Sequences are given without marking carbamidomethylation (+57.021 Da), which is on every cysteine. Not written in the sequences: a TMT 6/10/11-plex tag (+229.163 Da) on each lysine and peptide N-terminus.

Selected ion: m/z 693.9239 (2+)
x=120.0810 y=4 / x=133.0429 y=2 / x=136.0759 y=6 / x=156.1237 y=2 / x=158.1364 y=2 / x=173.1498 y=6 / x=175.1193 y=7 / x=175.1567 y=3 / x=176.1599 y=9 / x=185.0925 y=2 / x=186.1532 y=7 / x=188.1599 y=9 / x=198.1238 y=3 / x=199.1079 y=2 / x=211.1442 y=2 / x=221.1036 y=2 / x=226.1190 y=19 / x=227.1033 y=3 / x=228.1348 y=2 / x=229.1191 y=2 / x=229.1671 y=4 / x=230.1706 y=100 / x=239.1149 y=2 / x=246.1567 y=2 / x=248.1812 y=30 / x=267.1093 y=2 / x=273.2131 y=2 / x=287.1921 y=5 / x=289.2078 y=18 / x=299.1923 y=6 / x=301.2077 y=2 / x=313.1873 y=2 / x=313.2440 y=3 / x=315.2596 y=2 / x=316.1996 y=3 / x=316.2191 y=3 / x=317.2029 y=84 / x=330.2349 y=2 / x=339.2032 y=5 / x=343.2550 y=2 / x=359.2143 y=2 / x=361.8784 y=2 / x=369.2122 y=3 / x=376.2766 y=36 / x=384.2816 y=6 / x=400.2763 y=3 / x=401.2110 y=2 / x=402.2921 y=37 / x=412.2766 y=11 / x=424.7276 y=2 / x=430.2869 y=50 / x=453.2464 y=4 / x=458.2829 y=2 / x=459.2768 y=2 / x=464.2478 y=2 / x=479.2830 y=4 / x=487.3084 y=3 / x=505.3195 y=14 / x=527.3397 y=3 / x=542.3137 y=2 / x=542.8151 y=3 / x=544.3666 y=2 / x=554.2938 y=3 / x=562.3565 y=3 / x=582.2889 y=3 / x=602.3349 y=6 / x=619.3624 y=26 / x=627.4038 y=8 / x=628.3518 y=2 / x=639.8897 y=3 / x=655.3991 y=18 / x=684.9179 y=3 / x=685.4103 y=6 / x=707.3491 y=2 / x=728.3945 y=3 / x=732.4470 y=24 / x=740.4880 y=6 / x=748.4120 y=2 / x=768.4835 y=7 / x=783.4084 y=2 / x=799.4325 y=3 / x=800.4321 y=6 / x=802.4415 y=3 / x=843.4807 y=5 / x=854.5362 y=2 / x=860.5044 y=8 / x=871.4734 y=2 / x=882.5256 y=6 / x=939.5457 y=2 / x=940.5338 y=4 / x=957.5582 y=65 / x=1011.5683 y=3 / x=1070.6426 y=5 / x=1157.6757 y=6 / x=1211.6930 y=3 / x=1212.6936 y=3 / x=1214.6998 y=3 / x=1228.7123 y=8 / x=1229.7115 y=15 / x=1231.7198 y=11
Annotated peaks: y1 +K (376.2766), y2 +E (505.3195), y3 +N (619.3624), y4 +L (732.4470), y5 +Q (860.5044), y6 +P (957.5582), y6^2 (479.2830), y7 +L (1070.6426), b1 +S (317.2029), b2 +L (430.2869), b3 +P (527.3397), b4 +Q (655.3991), b5 +L (768.4835), b6 +N (882.5256), b7 +E (1011.5683), y2-18 (487.3084), y3-17 (602.3349), y5-17 (843.4807), y6-18 (939.5457), y6-17 (940.5338), b2-18 (412.2766), a1 (289.2078), a2 (402.2921), a4 (627.4038), a5 (740.4880), a6 (854.5362), prec-18^2 (684.9179), prec-17^2 (685.4103), internal-PQ-28 (198.1238), internal-LP (211.1442), internal-PQ (226.1190), internal-LN (228.1348), internal-LPQ (339.2032), internal-PQLN (453.2464), internal-PQLNE (582.2889), cleaved tag (230.1706)
Best match: SLPQLNEK
Confidence: 99%
Elemental formula: C56[13C]8H109N13[15N]2O18 | Error: +3.5 ppm | Matched intensity: 71% | Backbone bonds with an ion: 7 of 7 | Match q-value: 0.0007 | Source protein: Cdc42 effector protein 4 (Cdc42ep4, Q9JM96) | Location: 116-123 | Measured neutral mass: 1385.833 Da | Termini: one end was not made by the enzyme

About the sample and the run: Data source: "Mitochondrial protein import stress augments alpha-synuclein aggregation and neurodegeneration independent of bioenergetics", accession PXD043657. The sample analysed here came from Mus musculus. Experimental condition: material: spinal cord, Triton X-100 insoluble fraction; extract: 0.5% Triton X-100 insoluble fraction. Proteins were subjected to digestion with trypsin. Source instrument: Orbitrap Fusion Lumos.